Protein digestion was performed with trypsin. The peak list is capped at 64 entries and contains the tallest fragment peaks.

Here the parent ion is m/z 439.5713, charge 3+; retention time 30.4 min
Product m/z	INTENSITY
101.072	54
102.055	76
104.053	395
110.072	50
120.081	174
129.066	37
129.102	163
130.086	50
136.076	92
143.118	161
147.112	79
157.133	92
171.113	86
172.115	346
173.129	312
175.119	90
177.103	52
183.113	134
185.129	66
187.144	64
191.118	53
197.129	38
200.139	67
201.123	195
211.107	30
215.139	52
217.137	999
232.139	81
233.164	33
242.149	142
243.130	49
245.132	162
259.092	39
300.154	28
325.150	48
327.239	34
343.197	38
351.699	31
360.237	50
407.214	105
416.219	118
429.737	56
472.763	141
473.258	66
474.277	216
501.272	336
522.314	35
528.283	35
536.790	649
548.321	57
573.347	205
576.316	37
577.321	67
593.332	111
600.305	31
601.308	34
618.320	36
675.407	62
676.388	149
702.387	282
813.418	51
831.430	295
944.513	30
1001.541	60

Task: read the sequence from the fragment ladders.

From precursor m/z 439.5713 and charge 3+, the neutral mass comes to 1315.692 Da.

y ladder from the C-terminus, baseline water + proton = 19.018:
y1 175.119: +156.101 = R
y2 232.139: +57.020 = G
y3 360.237: +128.098 = K
y4 474.277: +114.040 = N
y5 573.347: +99.070 = V
y6 702.387: +129.040 = E
y7 831.430: +129.043 = E
y8 944.513: +113.083 = L/I
y9 1001.541: +57.028 = G
MH+ minus the last y ion: 315.16 = an unassigned stretch

These steps get as far as [315.16]GLEEVNKGR, leaving the gaps open. I and L are not distinguished.

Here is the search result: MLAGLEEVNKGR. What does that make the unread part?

MLA weighs 315.162, for the gap of 315.16.
Whole peptide: calculated 1315.692 Da, measured 1315.692.

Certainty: 0.99
Marked peaks: 175.119 [y1], 232.139 [y2], 360.237 [y3], 474.277 [y4], 573.347 [y5], 702.387 [y6], 351.699 [y6(2+)], 831.430 [y7], 416.219 [y7(2+)], 944.513 [y8], 472.763 [y8(2+)], 1001.541 [y9], 501.272 [y9(2+)], 536.790 [y10(2+)], 593.332 [y11(2+)], 245.132 [b2], 813.418 [y7-H2O], 407.214 [y7-H2O(2+)], 528.283 [y10-NH3(2+)], 217.137 [a2], 101.072 [int. AG-CO], 129.066 [int. AG], 143.118 [int. GL-CO], 157.133 [int. LA-CO], 171.113 [int. GL], 185.129 [int. LA], 242.149 [int. LAG], 259.092 [int. EE], 300.154 [int. GLE], 102.055 [imm E], 104.053 [imm M]